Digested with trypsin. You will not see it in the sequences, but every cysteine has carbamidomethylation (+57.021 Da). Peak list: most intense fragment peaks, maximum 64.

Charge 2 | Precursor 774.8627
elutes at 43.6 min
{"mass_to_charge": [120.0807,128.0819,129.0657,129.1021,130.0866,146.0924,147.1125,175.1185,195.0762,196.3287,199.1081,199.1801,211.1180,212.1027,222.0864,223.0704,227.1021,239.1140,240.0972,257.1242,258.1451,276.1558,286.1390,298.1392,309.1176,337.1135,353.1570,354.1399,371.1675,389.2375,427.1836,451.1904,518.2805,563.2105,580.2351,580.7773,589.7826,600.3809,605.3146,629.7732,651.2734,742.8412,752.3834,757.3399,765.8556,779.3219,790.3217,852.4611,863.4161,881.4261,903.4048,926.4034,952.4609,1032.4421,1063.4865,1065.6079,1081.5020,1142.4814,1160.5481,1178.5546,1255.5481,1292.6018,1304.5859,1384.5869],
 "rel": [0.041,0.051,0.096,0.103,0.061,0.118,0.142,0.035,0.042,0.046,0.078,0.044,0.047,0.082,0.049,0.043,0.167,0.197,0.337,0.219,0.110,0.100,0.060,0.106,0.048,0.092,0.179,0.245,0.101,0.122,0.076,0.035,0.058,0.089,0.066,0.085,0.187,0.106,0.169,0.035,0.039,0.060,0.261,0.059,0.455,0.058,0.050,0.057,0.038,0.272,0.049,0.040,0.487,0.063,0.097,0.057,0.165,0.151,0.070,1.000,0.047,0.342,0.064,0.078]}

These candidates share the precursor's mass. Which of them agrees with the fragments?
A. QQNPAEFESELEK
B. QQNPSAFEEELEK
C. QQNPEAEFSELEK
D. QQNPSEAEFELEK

The answer is C.

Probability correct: 99%
Annotated peaks: 120.0807: Imm-F, 129.1021: y1-H2O+, 130.0866: y1-NH3+, 147.1125: y1+, 199.1081: int. PE-CO, 212.1027: int. NP, 227.1021: int. PE, 239.1140: b2-H2O+, 240.0972: b2-NH3+, 257.1242: b2+, 258.1451: y2-H2O+, 276.1558: y2+, 298.1392: int. PEA, 353.1570: b3-H2O+, 354.1399: b3-NH3+, 371.1675: b3+, 389.2375: y3+, 427.1836: int. PEAE, 451.1904: b4-NH3+, 518.2805: y4+, 580.2351: b5-NH3+, 580.7773: y10-H2O++, 589.7826: y10++, 605.3146: y5+, 651.2734: b6-NH3+, 752.3834: y6+, 765.8556: precursor-H2O++, 863.4161: y7-H2O+, 881.4261: y7+, 926.4034: b8-H2O+, 952.4609: y8+, 1063.4865: y9-H2O+, 1081.5020: y9+, 1142.4814: b10-H2O+, 1160.5481: y10-H2O+, 1178.5546: y10+, 1255.5481: b11-H2O+, 1292.6018: y11+